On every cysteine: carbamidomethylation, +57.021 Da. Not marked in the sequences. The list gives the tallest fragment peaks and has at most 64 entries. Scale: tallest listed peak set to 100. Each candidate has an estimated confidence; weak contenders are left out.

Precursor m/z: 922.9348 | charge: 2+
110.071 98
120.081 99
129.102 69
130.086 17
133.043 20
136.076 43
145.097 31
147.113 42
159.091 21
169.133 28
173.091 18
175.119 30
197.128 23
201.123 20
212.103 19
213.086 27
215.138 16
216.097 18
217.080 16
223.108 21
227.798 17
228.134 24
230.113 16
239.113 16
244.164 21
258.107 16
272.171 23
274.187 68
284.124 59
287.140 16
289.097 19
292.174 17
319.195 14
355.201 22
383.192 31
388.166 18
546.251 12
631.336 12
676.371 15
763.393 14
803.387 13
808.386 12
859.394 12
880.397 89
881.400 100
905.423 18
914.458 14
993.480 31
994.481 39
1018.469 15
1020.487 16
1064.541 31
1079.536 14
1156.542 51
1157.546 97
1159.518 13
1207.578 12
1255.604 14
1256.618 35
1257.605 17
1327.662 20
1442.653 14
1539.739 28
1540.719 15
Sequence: SYSESQVGPFSMGLDLK (90%)
Mods: none; Theoretical neutral mass: 1843.8662 Da; Precursor error: -6.1 ppm; Intensity explained: 19%; Bonds covered: 4 of 16; From protein: NEDD4-binding protein 2-like 2 (N4bp2, F8VQG7); Residues: 1054-1070; Measured neutral mass: 1843.855 Da; Stretches of unproven order: S1-V7, G8-F10, M12-L16
Fragment assignments: y1+ (147.11), y6+ (676.37), y7+ (763.39), y10+ (1064.54), y1-H2O+ (129.10), y1-NH3+ (130.09), a2+ (223.11), immonium F (120.08), immonium Y (136.08)

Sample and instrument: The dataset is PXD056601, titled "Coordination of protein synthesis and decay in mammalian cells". The sample is from Mus musculus. FASP digestion (TCEP reduction, iodoacetamide alkylation, trypsin/LysC), C18 StageTip desalting; nanoLC on 50 cm C18 column, 150 min gradient, Orbitrap Exploris 480, data-dependent HCD acquisition, label-free quantification. Digest: trypsin. Acquisition details: instrument Orbitrap Exploris 480, fragmentation HCD.